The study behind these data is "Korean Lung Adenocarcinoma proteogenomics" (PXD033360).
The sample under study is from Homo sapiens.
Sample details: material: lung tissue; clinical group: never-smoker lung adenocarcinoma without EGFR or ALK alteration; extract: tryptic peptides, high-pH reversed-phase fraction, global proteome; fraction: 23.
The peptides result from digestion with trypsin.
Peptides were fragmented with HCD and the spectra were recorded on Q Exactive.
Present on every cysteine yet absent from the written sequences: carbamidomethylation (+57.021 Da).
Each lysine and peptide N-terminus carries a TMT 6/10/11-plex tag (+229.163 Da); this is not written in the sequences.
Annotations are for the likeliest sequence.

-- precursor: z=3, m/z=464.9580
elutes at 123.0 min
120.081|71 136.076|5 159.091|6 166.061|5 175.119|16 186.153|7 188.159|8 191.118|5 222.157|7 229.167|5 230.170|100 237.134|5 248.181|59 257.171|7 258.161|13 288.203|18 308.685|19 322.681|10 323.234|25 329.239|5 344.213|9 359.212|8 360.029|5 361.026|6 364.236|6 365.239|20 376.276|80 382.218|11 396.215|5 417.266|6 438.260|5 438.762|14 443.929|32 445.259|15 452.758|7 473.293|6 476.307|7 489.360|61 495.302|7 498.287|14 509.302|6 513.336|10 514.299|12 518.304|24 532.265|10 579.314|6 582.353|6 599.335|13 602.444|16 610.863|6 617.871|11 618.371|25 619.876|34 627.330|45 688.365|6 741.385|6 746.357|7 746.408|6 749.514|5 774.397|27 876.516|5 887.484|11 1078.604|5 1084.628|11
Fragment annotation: 376.28 = y1+, 489.36 = y2+, 602.44 = y3+, 749.51 = y4+, 359.21 = b1+, 258.16 = b2++, 322.68 = b3++, 396.22 = b4++, 452.76 = b5++, 509.30 = b6++, 498.29 = b2-NH3+, 627.33 = b3-NH3+, 774.40 = b4-NH3+, 887.48 = b5-NH3+, 120.08 = F immonium, 230.17 = whole tag
Rank 1: EREFLLK
P(correct): 80%
Next best: EREFLIK (15%)
Neutral mass: 1391.852 Da